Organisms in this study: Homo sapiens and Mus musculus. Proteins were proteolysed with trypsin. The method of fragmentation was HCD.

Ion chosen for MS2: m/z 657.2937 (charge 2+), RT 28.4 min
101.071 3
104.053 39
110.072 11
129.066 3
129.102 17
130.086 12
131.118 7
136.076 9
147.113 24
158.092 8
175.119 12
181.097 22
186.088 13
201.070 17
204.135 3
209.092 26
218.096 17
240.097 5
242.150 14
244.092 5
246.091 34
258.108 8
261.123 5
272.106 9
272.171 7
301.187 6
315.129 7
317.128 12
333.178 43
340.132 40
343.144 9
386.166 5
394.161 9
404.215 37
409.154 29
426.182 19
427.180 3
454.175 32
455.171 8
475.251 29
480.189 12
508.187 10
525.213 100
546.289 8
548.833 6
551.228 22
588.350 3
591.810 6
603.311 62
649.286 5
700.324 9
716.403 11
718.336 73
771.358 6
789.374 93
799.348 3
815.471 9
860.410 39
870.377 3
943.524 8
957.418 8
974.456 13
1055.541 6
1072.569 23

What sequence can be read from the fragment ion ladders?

With a charge of 2+, the precursor at m/z 657.2937 amounts to 1312.573 Da as a neutral molecule.

y ions read from the C-terminal end; the starting point is water plus a proton (19.018):
y1 147.113: +128.095 = K
y? 333.178: +186.065 = a gap, perhaps W, or A + D, or E + G
y? 404.215: +71.037 = A
y? 475.251: +71.036 = A
y? 546.289: +71.038 = A
y? 603.311: +57.022 = G
y? 718.336: +115.025 = D
y? 789.374: +71.038 = A
y? 860.410: +71.036 = A
y? 974.456: +114.046 = N
Last y ion to MH+: 339.12 = a gap of unknown composition

Reading the b ions from the N-terminus, with a proton (1.007) as the start:
b2 209.092: +208.085 = a gap, perhaps A + H
b3 340.132: +131.040 = M
b4 454.175: +114.043 = N
b5 525.213: +71.038 = A

These singly charged ions give only part of the sequence: [gap 208.085]MNAADGAAA[gap 186.065]K.

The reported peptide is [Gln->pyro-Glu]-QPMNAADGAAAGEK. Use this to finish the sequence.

Gap 208.085 -> [Gln->pyro-Glu]-QP (208.085)
Gap 186.065 -> GE (186.064)
Total: 1312.572 Da calculated, 1312.573 Da from the precursor.

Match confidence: 99%
Fragment assignments: {"Q immonium": 101.071, "M immonium": 104.053, "int. GA": 129.066, "y1-18": 129.102, "y1-17": 130.086, "y1": 147.113, "int. NA-28": 158.092, "a2": 181.097, "int. NA": 186.088, "b2": 209.092, "int. MN-28": 218.096, "int. ADG": 244.092, "int. MN": 246.091, "int. AAD": 258.108, "int. AADG": 315.129, "int. MNA": 317.128, "y3": 333.178, "b3": 340.132, "int. PMN": 343.144, "y4": 404.215, "a4": 426.182, "b4": 454.175, "y5": 475.251, "b5-17": 508.187, "b5": 525.213, "y6": 546.289, "y7": 603.311, "y8-18": 700.324, "y8": 718.336, "y9-18": 771.358, "y9": 789.374, "y10": 860.410, "y11": 974.456}